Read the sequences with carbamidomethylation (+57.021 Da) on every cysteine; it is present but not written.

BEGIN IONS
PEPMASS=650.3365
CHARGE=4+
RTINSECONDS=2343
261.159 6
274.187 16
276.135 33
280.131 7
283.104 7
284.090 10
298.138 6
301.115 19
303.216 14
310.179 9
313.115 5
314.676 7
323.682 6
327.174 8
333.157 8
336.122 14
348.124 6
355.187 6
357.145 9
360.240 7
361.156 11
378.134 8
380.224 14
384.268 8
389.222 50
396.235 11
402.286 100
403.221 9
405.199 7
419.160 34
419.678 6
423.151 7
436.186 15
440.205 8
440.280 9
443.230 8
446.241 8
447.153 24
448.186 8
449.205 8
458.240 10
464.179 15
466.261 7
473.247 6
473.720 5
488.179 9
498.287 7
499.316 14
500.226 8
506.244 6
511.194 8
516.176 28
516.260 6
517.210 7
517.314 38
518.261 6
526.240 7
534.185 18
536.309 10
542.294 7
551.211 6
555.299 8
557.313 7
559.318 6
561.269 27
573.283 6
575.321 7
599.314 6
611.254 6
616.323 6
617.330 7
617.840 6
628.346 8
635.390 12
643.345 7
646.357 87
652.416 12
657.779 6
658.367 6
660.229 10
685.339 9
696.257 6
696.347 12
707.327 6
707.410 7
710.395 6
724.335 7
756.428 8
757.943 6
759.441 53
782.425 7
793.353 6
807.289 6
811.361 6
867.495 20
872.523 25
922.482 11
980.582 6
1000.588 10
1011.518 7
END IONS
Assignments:
y2 +RK: 303.216
y3 +V: 402.286
y4 +D: 517.314
y5 +E: 646.357
y5 2+: 323.682
y6 +I: 759.441
y6 2+: 380.224
y7 +L: 872.523
y8 +Q: 1000.588
y9 2+ +A: 536.309
y12 2+ +VDK: 707.410
y13 2+ +T: 757.943
b2 +IF: 261.159
b3 +Q: 389.222
b4 +G: 446.241
b5 +D: 561.269
b6 +Y: 724.335
b7 +S: 811.361
y5-H2O: 628.346
y5-H2O 2+: 314.676
b7-H2O: 793.353
internal-QGD: 301.115
internal-FQG: 333.157
internal-GDY: 336.122
internal-GDYS: 423.151
internal-DKAQ: 443.230
internal-FQGD: 448.186
internal-QGDY: 464.179
Putative peptide: IFQGDYSSGETVDKAQLIEDVRK
Conf.: 99%
Alternative assignments: none close
Mods: none
Chemical formula: C113H180N30O40
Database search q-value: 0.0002
Order not shown by the fragments: I1-F2, S8-E10, V12-K14, R22-K23

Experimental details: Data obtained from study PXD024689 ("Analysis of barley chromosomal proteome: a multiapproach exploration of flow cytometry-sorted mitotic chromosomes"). organism=Hordeum vulgare. Peptides were generated by digestion with trypsin. MS/MS acquired on maXis.